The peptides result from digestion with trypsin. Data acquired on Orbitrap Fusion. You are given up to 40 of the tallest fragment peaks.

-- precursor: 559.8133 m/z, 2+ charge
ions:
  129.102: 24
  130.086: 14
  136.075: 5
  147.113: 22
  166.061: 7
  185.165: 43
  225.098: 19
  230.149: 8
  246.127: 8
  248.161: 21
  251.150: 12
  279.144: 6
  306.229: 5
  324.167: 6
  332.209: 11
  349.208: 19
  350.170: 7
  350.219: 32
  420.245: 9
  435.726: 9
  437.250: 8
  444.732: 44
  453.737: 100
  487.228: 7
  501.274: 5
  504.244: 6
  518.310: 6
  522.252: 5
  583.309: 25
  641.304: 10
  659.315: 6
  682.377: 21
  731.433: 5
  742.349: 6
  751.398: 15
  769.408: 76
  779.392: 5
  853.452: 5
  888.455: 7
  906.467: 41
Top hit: VIHSVYATTK
Confidence: 99%
Modified residues: none
Chemical formula: C51H83N13O15
Calculated monoisotopic mass: 1117.6132 Da
Bond coverage: 8 of 9
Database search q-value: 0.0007
Stretches of unproven order: V1-I2
Assignments:
* 129.102 = y1-18
* 130.086 = y1-17
* 136.075 = imm. Y
* 147.113 = y1
* 185.165 = a2
* 225.098 = internal HS
* 230.149 = y2-18
* 248.161 = y2
* 251.150 = internal IH
* 324.167 = internal HSV
* 332.209 = b3-18
* 349.208 = y3
* 350.170 = internal SVY
* 350.219 = b3
* 420.245 = y4
* 437.250 = b4
* 444.732 = y8-18^2
* 453.737 = y8^2
* 487.228 = internal HSVY
* 501.274 = y9-18^2
* 518.310 = b5-18
* 583.309 = y5
* 682.377 = y6
* 751.398 = y7-18
* 769.408 = y7
* 853.452 = b8-18
* 888.455 = y8-18
* 906.467 = y8